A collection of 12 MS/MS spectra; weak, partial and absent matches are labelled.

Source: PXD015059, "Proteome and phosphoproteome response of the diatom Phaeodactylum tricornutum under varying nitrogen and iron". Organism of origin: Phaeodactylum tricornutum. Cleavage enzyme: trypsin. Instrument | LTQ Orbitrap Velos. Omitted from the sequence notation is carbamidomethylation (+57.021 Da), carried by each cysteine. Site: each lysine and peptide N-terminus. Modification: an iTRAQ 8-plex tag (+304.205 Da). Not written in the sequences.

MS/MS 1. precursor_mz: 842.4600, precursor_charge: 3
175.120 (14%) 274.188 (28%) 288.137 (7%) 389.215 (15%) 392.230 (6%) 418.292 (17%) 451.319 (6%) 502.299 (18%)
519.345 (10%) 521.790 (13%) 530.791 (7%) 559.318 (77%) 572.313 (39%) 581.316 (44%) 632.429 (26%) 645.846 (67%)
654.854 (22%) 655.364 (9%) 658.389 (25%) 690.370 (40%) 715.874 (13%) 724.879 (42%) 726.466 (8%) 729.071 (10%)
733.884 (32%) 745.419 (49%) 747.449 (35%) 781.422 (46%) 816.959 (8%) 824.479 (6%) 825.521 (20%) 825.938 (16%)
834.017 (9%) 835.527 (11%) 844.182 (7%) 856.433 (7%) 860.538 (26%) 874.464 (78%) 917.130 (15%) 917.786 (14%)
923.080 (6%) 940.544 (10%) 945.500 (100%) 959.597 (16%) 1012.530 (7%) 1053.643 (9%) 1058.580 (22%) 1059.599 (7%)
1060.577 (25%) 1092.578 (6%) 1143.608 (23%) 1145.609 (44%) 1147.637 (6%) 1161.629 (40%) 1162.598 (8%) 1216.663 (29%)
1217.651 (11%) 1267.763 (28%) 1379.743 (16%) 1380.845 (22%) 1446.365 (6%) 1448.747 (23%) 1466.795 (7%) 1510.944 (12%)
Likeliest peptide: TILDPSETFASLAESVGLDVR selected as M+1 (near certain, 99%)
Explained intensity: 49% | Organism: Phaeodactylum tricornutum | Observed mass: 2524.358 Da (M+1 peak) | Residues the ladder does not order: T1-I2, P5-E7
Explained peaks:
- 175.120: y1 +R
- 274.188: y2 +V
- 389.215: y3 +D
- 502.299: y4 +L
- 559.318: y5 +G
- 658.389: y6 +V
- 745.419: y7 +S
- 874.464: y8 +E
- 945.500: y9 +A
- 1058.580: y10 +L
- 1145.609: y11 +S
- 1216.663: y12 +A
- 519.345: b2 +TI
- 632.429: b3 +L
- 747.449: b4 +D
- 1060.577: b7 +PSE
- 1161.629: b8 +T
- 1379.743: b10 +FA
- 1466.795: b11 +S
- 1143.608: b8-H2O
- 1448.747: b11-H2O

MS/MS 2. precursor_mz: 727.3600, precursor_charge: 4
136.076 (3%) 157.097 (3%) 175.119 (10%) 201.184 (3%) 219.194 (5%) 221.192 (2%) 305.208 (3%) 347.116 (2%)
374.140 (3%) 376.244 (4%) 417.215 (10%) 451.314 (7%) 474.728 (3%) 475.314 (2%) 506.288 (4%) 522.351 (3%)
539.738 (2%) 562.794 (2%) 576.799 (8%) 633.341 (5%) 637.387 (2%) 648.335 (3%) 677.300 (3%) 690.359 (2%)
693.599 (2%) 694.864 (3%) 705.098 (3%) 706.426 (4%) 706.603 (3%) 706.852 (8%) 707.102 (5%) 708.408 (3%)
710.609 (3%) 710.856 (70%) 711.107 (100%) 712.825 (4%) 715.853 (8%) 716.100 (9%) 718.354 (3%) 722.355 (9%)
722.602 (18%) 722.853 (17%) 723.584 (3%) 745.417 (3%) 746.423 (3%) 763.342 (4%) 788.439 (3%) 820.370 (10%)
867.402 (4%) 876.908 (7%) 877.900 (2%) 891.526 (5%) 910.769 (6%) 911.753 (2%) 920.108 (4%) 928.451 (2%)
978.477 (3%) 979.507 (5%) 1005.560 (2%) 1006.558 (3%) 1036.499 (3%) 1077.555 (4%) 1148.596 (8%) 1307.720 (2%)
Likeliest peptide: IRDTM(ox)NTLNTAFEEDTQRGTDR selected as M+2 (very likely, 90%)
Explained intensity: 64% | Organism: Phaeodactylum tricornutum | Observed mass: 2905.411 Da (M+2 peak) | Residues the ladder does not order: I1-T7, F12-E14, T16-D21
Explained peaks:
- 175.119: y1 +R
- 417.215: y7²⁺
- 474.728: y8²⁺ +D
- 677.300: y11²⁺ +FEE
- 712.825: y12²⁺ +A
- 763.342: y13²⁺ +T
- 820.370: y14²⁺ +N
- 876.908: y15²⁺ +L
- 576.799: b7²⁺
- 633.341: b8²⁺ +L
- 690.359: b9²⁺ +N
- 1036.499: b15²⁺
- 910.769: b21³⁺
- 710.856: p-CH4SO⁴⁺
- 722.355: p-H2O⁴⁺
- 722.602: p-NH3⁴⁺
- 711.107: p-CH4SO⁴⁺ iso1
- 722.853: p-NH3⁴⁺ iso1

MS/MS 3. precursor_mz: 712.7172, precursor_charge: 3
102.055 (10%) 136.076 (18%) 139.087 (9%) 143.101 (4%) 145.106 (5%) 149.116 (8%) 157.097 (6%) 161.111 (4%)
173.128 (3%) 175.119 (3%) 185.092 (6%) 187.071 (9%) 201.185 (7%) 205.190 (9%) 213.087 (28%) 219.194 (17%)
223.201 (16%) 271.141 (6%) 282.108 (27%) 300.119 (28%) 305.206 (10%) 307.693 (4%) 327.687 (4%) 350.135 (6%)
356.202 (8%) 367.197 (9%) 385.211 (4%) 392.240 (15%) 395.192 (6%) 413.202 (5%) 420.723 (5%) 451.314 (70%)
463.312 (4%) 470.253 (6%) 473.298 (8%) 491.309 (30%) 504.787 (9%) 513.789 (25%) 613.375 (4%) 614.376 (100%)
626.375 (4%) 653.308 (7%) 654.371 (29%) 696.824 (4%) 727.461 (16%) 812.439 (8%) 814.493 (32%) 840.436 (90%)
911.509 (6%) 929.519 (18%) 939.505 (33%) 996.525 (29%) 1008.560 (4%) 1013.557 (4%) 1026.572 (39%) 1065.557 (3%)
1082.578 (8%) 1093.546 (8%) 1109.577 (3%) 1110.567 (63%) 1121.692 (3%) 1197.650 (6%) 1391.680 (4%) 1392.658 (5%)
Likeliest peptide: SVYGEVGNPDSLYK (near certain, 99%)
Explained intensity: 82% | Organism: Phaeodactylum tricornutum | Observed mass: 2135.130 Da | Residues the ladder does not order: G4-E5
Explained peaks:
- 451.314: y1 +K
- 614.376: y2 +Y
- 307.693: y2²⁺
- 727.461: y3 +L
- 814.493: y4 +S
- 929.519: y5 +D
- 1026.572: y6 +P
- 513.789: y6²⁺
- 392.240: b1 +S
- 491.309: b2 +V
- 654.371: b3 +Y
- 840.436: b5 +GE
- 939.505: b6 +V
- 996.525: b7 +G
- 1110.567: b8 +N
- 911.509: y5-H2O
- 1008.560: y6-H2O
- 504.787: y6-H2O²⁺
- 473.298: b2-H2O
- 1093.546: b8-NH3
- 1392.658: b11-NH3
- 463.312: a2
- 626.375: a3
- 812.439: a5
- 1082.578: a8
- 157.097: internal VG
- 185.092: internal PD-CO
- 187.071: internal GE
- 213.087: internal PD
- 271.141: internal VGN
- 282.108: internal PDS-H2O
- 300.119: internal PDS
- 350.135: internal YGE
- 413.202: internal PDSL
- 102.055: E immonium
- 136.076: Y immonium

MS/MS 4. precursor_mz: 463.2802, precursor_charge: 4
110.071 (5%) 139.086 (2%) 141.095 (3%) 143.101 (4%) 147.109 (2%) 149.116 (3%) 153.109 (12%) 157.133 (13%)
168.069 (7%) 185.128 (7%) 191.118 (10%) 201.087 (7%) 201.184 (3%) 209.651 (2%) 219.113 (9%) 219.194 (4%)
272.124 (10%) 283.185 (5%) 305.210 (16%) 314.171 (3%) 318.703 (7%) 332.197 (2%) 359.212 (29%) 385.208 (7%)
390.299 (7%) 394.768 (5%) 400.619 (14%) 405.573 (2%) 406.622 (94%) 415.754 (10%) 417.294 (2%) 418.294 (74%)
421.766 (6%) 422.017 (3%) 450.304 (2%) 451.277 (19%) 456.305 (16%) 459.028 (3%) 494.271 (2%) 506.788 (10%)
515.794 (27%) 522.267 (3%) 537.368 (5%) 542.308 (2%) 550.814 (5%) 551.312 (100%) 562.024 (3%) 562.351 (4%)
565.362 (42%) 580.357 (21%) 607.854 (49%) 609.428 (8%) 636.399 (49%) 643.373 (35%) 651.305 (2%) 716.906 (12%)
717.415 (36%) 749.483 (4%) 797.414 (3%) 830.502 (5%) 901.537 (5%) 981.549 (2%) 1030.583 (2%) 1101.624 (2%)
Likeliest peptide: IFAIAQ(deam)ALHEK (near certain, 99%)
Explained intensity: 74% | Organism: Phaeodactylum tricornutum | Observed mass: 1849.092 Da | Residues the ladder does not order: E10-K11
Explained peaks:
- 580.357: y2 +EK
- 717.415: y3 +H
- 359.212: y3²⁺
- 830.502: y4 +L
- 415.754: y4²⁺
- 901.537: y5 +A
- 451.277: y5²⁺
- 1030.583: y6 +Q(deam)
- 515.794: y6²⁺
- 1101.624: y7 +A
- 551.312: y7²⁺
- 607.854: y8²⁺ +I
- 405.573: y8³⁺
- 643.373: y9²⁺ +A
- 716.906: y10²⁺ +F
- 418.294: b1 +I
- 565.362: b2 +F
- 636.399: b3 +A
- 749.483: b4 +I
- 562.351: y2-H2O
- 506.788: y6-H2O²⁺
- 542.308: y7-H2O²⁺
- 390.299: a1
- 537.368: a2
- 157.133: internal AI-CO
- 185.128: internal AI
- 191.118: internal FA-CO
- 201.087: internal AQ(deam)
- 219.113: internal FA
- 272.124: internal AQ(deam)A
- 314.171: internal IAQ(deam)
- 332.197: internal FAI
- 385.208: internal AIAQ(deam)
- 110.071: H immonium
- 305.210: whole tag

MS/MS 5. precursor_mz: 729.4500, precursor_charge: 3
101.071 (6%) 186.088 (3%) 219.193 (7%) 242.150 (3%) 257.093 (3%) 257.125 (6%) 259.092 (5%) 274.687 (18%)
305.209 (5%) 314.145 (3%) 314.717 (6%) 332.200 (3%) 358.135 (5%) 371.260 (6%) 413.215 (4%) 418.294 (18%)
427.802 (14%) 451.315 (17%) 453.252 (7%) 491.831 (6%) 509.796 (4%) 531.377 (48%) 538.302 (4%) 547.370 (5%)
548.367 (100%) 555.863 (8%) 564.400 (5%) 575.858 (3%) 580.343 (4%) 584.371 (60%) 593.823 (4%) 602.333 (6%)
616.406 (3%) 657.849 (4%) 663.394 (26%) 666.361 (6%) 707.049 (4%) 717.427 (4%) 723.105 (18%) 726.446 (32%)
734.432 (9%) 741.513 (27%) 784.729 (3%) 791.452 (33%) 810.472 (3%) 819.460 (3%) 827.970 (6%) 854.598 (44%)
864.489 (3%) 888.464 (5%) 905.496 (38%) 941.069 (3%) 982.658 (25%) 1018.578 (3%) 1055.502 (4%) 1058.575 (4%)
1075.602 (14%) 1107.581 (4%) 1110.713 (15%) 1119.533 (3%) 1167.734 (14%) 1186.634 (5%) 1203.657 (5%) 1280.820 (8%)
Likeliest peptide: ILPLIQQGLNGADPK selected as M+1 (near certain, 99%)
Explained intensity: 75% | Organism: Phaeodactylum tricornutum | Observed mass: 2185.328 Da (M+1 peak) | Residues the ladder does not order: P3-L4
Explained peaks:
- 451.315: y1 +K
- 548.367: y2 +P
- 274.687: y2²⁺
- 663.394: y3 +D
- 332.200: y3²⁺
- 734.432: y4 +A
- 791.452: y5 +G
- 905.496: y6 +N
- 453.252: y6²⁺
- 1018.578: y7 +L
- 509.796: y7²⁺
- 1075.602: y8 +G
- 538.302: y8²⁺
- 1203.657: y9 +Q
- 602.333: y9²⁺
- 666.361: y10²⁺ +Q
- 827.970: y13²⁺ +PLI
- 418.294: b1 +I
- 531.377: b2 +L
- 741.513: b4 +PL
- 854.598: b5 +I
- 982.658: b6 +Q
- 1110.713: b7 +Q
- 1167.734: b8 +G
- 1280.820: b9 +L
- 888.464: y6-NH3
- 1058.575: y8-NH3
- 1186.634: y9-NH3
- 593.823: y9-NH3²⁺
- 657.849: y10-NH3²⁺
- 819.460: y13-NH3²⁺
- 723.105: p-H2O³⁺
- 186.088: internal QG
- 242.150: internal IQ
- 257.125: internal QQ
- 314.145: internal QQG
- 358.135: internal NGAD
- 413.215: internal QGLN
- 580.343: internal PLIQQ
- 101.071: Q immonium
- 305.209: whole tag

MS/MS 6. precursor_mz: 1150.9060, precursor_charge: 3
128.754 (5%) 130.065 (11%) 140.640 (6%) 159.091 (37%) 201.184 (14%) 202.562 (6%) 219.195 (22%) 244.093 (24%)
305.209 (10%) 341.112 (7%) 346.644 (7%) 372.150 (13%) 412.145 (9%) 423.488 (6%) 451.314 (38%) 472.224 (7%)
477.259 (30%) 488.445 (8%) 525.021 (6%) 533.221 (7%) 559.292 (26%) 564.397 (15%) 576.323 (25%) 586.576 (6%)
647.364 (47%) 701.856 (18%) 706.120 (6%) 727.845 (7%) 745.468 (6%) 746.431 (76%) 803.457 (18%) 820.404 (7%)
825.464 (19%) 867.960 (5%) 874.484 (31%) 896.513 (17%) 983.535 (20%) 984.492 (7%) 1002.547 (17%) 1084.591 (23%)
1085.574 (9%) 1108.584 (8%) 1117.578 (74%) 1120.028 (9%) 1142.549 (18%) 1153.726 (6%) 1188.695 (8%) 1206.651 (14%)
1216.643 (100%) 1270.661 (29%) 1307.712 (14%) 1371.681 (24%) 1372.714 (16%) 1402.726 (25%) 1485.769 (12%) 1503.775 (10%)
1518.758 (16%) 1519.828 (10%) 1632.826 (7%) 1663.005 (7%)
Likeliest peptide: GDVAVGAQDVWTQGN(deam)GAFTGETSANM(ox)LK selected as M+1 (likely, 75%); or GDVAVGAQDVWTQGNGAFTGETSANM(ox)LK selected as M+2 (long shot, 10%); or GDVAVGAQDVWTQ(deam)GNGAFTGETSANM(ox)LK selected as M+1 (long shot, 5%)
The 1 Da shift has two readings: isotope or deamidation.
Organism: Phaeodactylum tricornutum | Observed mass: 3449.696 Da (M+1 peak)
Explained peaks under the best match:
- 451.314: y1 +K
- 564.397: y2 +L
- 825.464: y4 +NM(ox)
- 896.513: y5 +A
- 983.535: y6 +S
- 1084.591: y7 +T
- 1270.661: y9 +GE
- 1371.681: y10 +T
- 1518.758: y11 +F
- 477.259: b2 +GD
- 576.323: b3 +V
- 647.364: b4 +A
- 746.431: b5 +V
- 803.457: b6 +G
- 874.484: b7 +A
- 1002.547: b8 +Q
- 1117.578: b9 +D
- 1216.643: b10 +V
- 1402.726: b11 +W
- 1503.775: b12 +T
- 1206.651: y9-CH4SO
- 1307.712: y10-CH4SO
- 1485.769: b12-H2O
- 244.093: internal QD
- 372.150: internal GAQD
- 159.091: W immonium
- 305.209: whole tag

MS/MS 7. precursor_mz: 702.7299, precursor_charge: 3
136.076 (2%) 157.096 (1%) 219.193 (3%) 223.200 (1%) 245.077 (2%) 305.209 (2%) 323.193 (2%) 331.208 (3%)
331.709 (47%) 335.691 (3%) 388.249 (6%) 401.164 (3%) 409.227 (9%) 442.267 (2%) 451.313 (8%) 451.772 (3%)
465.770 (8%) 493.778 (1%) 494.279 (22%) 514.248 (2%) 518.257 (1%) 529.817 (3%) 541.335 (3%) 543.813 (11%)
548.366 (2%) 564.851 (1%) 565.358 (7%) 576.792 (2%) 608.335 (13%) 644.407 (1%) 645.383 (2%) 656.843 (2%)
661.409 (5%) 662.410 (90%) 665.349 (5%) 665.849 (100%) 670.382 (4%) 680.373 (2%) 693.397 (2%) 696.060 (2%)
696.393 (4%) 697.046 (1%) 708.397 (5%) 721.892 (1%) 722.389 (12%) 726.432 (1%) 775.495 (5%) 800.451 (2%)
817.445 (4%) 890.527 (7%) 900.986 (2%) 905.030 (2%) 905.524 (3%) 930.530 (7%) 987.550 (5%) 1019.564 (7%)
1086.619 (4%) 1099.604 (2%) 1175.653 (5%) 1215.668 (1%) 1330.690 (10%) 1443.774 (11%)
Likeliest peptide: HVEFIGVEDLPNK selected as M+1 (near certain, 99%)
Explained intensity: 88% | Organism: Phaeodactylum tricornutum | Observed mass: 2105.168 Da (M+1 peak) | Residues the ladder does not order: none
Explained peaks:
- 451.313: y1 +K
- 565.358: y2 +N
- 662.410: y3 +P
- 331.709: y3²⁺
- 775.495: y4 +L
- 388.249: y4²⁺
- 890.527: y5 +D
- 1019.564: y6 +E
- 1175.653: y8 +GV
- 442.267: b1 +H
- 541.335: b2 +V
- 670.382: b3 +E
- 335.691: b3²⁺
- 817.445: b4 +F
- 409.227: b4²⁺
- 930.530: b5 +I
- 465.770: b5²⁺
- 987.550: b6 +G
- 494.279: b6²⁺
- 1086.619: b7 +V
- 543.813: b7²⁺
- 1215.668: b8 +E
- 608.335: b8²⁺
- 1330.690: b9 +D
- 665.849: b9²⁺
- 1443.774: b10 +L
- 722.389: b10²⁺
- 645.383: y3-NH3
- 323.193: y3-NH3²⁺
- 656.843: b9-H2O²⁺
- 696.393: p-H2O³⁺
- 157.096: internal GV
- 245.077: internal ED
- 401.164: internal GVED
- 305.209: whole tag

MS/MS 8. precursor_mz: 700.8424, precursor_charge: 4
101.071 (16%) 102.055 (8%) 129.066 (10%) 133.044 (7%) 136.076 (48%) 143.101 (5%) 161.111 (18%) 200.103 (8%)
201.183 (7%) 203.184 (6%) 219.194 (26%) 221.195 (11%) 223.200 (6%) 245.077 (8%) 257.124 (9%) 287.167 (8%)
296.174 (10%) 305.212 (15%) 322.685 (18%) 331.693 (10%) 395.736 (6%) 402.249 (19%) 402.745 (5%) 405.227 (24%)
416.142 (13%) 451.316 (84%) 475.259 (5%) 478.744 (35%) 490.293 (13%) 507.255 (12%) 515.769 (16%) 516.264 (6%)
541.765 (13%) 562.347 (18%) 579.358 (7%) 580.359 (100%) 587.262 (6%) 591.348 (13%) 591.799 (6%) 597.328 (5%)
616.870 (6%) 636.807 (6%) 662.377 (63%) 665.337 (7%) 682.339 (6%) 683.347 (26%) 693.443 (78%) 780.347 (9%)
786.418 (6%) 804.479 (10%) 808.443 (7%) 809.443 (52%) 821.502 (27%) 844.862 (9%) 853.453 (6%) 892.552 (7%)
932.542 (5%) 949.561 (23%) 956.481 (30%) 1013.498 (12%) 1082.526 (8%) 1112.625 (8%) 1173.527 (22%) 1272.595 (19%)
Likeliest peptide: GQTAFM(ox)GCVGN(deam)DEYGAQLEK (toss-up, 55%); or GQTAFM(ox)GCVGNDEYGAQLEK selected as M+1 (long shot, 35%)
The 1 Da shift has two readings: isotope or deamidation.
Organism: Phaeodactylum tricornutum | Observed mass: 2799.340 Da
Explained peaks under the best match:
- 451.316: y1 +K
- 580.359: y2 +E
- 693.443: y3 +L
- 821.502: y4 +Q
- 949.561: y6 +GA
- 1112.625: y7 +Y
- 490.293: b2 +GQ
- 662.377: b4 +TA
- 809.443: b5 +F
- 956.481: b6 +M(ox)
- 1013.498: b7 +G
- 1173.527: b8 +C
- 1272.595: b9 +V
- 562.347: y2-H2O
- 804.479: y4-NH3
- 402.249: y4-H2O²⁺
- 402.745: y4-NH3²⁺
- 932.542: y6-NH3
- 129.066: internal GA
- 200.103: internal AQ
- 245.077: internal DE
- 257.124: internal GAQ
- 101.071: Q immonium
- 102.055: E immonium
- 133.044: C(cam) immonium
- 136.076: Y immonium
- 305.212: whole tag

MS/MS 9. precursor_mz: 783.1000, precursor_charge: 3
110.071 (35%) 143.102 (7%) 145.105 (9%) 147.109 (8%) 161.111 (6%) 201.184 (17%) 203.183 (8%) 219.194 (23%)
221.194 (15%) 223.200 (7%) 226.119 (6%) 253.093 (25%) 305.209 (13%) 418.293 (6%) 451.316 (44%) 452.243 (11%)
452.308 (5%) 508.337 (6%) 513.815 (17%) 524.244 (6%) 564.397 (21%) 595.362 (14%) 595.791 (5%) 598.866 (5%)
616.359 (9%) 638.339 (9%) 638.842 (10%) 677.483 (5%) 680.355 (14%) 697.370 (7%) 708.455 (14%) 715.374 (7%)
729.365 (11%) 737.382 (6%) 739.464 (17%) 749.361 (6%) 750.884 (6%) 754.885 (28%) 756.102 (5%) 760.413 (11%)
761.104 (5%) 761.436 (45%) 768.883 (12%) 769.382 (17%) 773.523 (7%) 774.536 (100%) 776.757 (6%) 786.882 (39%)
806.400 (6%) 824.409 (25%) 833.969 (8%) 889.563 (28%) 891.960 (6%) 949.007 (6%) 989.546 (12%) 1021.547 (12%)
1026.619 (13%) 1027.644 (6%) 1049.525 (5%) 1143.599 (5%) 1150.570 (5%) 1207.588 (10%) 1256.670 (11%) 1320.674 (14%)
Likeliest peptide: M(ox)LDGSPQTGLHDPIIK selected as M+1 (near certain, 99%)
Explained intensity: 63% | Organism: Phaeodactylum tricornutum | Observed mass: 2346.278 Da (M+1 peak) | Residues the ladder does not order: L2-D3, P6-Q7
Explained peaks:
- 451.316: y1 +K
- 564.397: y2 +I
- 677.483: y3 +I
- 774.536: y4 +P
- 889.563: y5 +D
- 1026.619: y6 +H
- 513.815: y6²⁺
- 598.866: y8²⁺ +GL
- 833.969: y13²⁺
- 452.243: b1 +M(ox)
- 680.355: b3 +LD
- 737.382: b4 +G
- 824.409: b5 +S
- 1049.525: b7 +PQ
- 1150.570: b8 +T
- 1207.588: b9 +G
- 1320.674: b10 +L
- 729.365: b11²⁺ +H
- 786.882: b12²⁺ +D
- 891.960: b14²⁺ +PI
- 616.359: b3-CH4SO
- 760.413: b5-CH4SO
- 806.400: b5-H2O
- 1256.670: b10-CH4SO
- 761.436: p-CH4SO³⁺
- 776.757: p-H2O³⁺
- 226.119: internal PQ
- 253.093: internal HD
- 110.071: H immonium
- 305.209: whole tag

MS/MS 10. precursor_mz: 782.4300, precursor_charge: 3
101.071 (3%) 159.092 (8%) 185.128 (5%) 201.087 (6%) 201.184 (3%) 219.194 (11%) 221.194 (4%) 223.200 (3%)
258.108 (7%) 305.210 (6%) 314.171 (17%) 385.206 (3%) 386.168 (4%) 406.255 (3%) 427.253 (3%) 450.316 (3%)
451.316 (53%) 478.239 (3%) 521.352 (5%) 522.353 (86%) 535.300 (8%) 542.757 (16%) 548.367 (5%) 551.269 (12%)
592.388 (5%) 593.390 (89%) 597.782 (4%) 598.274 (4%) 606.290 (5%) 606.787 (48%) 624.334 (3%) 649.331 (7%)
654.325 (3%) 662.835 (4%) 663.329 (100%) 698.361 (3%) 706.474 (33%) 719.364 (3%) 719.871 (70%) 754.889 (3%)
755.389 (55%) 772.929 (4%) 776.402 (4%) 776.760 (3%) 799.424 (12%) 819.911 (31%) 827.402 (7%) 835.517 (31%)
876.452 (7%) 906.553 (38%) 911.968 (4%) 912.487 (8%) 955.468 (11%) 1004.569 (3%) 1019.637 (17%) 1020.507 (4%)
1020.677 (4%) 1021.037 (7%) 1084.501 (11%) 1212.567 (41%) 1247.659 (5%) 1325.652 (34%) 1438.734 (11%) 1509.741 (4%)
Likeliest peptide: TEYEQEQIIAELAAK selected as M+1 (near certain, 99%)
Explained intensity: 52% | Observed mass: 2344.268 Da (M+1 peak) | Residues the ladder does not order: none
Explained peaks:
- 451.316: y1 +K
- 522.353: y2 +A
- 593.390: y3 +A
- 706.474: y4 +L
- 835.517: y5 +E
- 906.553: y6 +A
- 1019.637: y7 +I
- 406.255: b1 +T
- 535.300: b2 +E
- 698.361: b3 +Y
- 827.402: b4 +E
- 955.468: b5 +Q
- 1084.501: b6 +E
- 1212.567: b7 +Q
- 1325.652: b8 +I
- 1438.734: b9 +I
- 185.128: internal IA
- 201.087: internal AE
- 258.108: internal EQ
- 314.171: internal IAE
- 385.206: internal AELA
- 386.168: internal QEQ
- 427.253: internal IIAE
- 101.071: Q immonium
- 305.210: whole tag

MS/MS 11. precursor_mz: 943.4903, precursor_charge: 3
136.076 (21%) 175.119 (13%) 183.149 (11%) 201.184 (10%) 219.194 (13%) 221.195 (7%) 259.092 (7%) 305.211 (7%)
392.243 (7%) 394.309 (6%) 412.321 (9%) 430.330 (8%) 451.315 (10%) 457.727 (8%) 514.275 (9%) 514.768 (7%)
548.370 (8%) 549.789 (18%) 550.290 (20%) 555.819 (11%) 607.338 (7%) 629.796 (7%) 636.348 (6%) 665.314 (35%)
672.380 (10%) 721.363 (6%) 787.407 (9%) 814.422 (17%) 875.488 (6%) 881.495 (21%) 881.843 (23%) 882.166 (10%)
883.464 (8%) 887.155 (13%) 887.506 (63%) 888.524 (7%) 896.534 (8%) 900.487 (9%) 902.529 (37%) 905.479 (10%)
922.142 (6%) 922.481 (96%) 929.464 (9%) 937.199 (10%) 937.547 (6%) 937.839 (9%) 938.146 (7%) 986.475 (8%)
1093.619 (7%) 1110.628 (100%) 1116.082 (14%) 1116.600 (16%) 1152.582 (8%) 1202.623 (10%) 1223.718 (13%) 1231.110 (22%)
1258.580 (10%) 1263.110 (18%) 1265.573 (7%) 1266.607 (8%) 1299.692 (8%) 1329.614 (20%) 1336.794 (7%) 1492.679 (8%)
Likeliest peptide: STYSAN(deam)GSGQAYIIPLLDNVIGNR (near certain, 98%)
Explained intensity: 32% | Organism: Phaeodactylum tricornutum | Observed mass: 2827.449 Da | Residues the ladder does not order: T2-A5, S8-Q10, P15-L16, N19-N23
Explained peaks:
- 175.119: y1 +R
- 672.380: y6
- 787.407: y7 +D
- 900.487: y8 +L
- 1110.628: y10 +PL
- 555.819: y10²⁺
- 1223.718: y11 +I
- 1336.794: y12 +I
- 392.243: b1 +S
- 814.422: b5
- 929.464: b6 +N(deam)
- 986.475: b7 +G
- 1258.580: b10 +SGQ
- 1329.614: b11 +A
- 1492.679: b12 +Y
- 883.464: y8-NH3
- 1093.619: y10-NH3
- 937.839: p-NH3³⁺
- 136.076: Y immonium
- 305.211: whole tag

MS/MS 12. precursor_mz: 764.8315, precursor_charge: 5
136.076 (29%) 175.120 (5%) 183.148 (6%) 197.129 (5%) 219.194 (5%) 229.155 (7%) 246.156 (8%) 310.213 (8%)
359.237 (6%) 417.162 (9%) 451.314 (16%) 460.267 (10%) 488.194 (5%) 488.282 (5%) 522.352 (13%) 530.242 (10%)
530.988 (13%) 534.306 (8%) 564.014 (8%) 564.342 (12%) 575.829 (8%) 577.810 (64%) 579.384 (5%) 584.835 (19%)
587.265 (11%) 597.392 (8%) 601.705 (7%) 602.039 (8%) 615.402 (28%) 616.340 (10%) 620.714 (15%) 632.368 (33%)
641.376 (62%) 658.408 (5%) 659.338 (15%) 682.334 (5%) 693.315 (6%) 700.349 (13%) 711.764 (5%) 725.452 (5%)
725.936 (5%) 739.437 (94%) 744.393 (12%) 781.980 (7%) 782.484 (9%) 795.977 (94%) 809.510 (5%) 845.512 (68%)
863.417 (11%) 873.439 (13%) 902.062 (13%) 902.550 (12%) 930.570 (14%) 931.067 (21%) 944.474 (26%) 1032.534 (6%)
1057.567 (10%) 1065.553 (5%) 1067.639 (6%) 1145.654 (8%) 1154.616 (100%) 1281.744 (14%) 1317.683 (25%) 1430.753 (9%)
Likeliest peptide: EQVLGHVTIPVLVLGIDSDVLYPLAEQQELAR selected as M+1 (near certain, 99%)
Explained intensity: 75% | Organism: Phaeodactylum tricornutum | Observed mass: 3819.121 Da (M+1 peak) | Residues the ladder does not order: E1-V7, P10-V11, I16-D19
Explained peaks:
- 175.120: y1 +R
- 246.156: y2 +A
- 359.237: y3 +L
- 488.282: y4 +E
- 616.340: y5 +Q
- 744.393: y6 +Q
- 873.439: y7 +E
- 944.474: y8 +A
- 1057.567: y9 +L
- 1154.616: y10 +P
- 577.810: y10²⁺
- 1317.683: y11 +Y
- 659.338: y11²⁺
- 1430.753: y12 +L
- 1065.553: y19²⁺
- 534.306: b7²⁺
- 584.835: b8²⁺ +T
- 1281.744: b9 +I
- 641.376: b9²⁺
- 739.437: b11²⁺ +PV
- 795.977: b12²⁺ +L
- 845.512: b13²⁺ +V
- 902.062: b14²⁺ +L
- 930.570: b15²⁺ +G
- 1145.654: b19²⁺
- 575.829: b8-H2O²⁺
- 632.368: b9-H2O²⁺
- 197.129: internal PV
- 310.213: internal IPV
- 417.162: internal DSDV
- 579.384: internal PVLVLG
- 136.076: Y immonium
- 931.067: b15²⁺ iso1